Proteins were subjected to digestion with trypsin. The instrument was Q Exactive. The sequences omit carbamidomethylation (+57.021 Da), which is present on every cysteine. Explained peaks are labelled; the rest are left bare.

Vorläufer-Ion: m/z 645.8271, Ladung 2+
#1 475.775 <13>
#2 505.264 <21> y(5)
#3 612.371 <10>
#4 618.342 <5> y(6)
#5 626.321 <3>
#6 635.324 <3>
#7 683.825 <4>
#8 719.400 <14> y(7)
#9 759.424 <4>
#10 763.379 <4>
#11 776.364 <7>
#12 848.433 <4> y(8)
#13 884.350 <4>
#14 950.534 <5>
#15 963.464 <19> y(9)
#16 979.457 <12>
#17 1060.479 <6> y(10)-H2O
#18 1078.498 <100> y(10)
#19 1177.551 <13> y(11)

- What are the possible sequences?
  {"IVDN[+0.9840]ETISVDGK": 0.99}